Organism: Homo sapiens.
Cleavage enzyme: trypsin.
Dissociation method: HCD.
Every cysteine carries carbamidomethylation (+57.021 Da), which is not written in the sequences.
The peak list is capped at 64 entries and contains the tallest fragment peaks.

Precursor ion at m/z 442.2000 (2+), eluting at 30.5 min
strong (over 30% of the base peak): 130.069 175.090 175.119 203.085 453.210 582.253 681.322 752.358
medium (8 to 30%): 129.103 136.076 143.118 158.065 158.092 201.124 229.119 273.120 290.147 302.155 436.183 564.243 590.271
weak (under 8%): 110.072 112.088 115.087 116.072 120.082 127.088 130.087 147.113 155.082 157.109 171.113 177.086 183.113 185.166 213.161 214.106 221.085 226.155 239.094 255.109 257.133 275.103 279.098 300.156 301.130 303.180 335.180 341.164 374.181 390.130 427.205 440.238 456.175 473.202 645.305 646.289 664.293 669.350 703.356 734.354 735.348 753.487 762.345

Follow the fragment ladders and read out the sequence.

Precursor at m/z 442.2000 and 2+, hence neutral mass 882.385 Da.

y ions in order from the C-terminus, measured from water plus a proton (19.018):
y1 175.119: +156.101 = R
y2 290.147: +115.028 = D
y3 453.210: +163.063 = Y
y4 582.253: +129.043 = E
y5 681.322: +99.069 = V
y6 752.358: +71.036 = A
Intact peptide (MH+) less the final y ion: 131.03 = M

b series read N-terminus first; origin at a proton (1.007):
b2 203.085: +202.078 = perhaps A + M, or D + S, or T + T (order unknown)
b3 302.155: +99.070 = V

The peptide assignment is MAVEYDR, for which the calculated mass is 882.391 Da.

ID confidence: 0.90
Fragment annotation: 175.119 [y1 +R]; 290.147 [y2 +D]; 453.210 [y3 +Y]; 582.253 [y4 +E]; 681.322 [y5 +V]; 341.164 [y5++]; 752.358 [y6 +A]; 203.085 [b2 +MA]; 302.155 [b3 +V]; 157.109 [y1-H2O]; 158.092 [y1-NH3]; 273.120 [y2-NH3]; 436.183 [y3-NH3]; 564.243 [y4-H2O]; 664.293 [y5-NH3]; 734.354 [y6-H2O]; 175.090 [a2]; 143.118 [AV-CO internal]; 171.113 [AV internal]; 201.124 [VE-CO internal]; 229.119 [VE internal]; 279.098 [YD internal]; 300.156 [AVE internal]; 112.088 [Imm-R-NH3]; 136.076 [Imm-Y]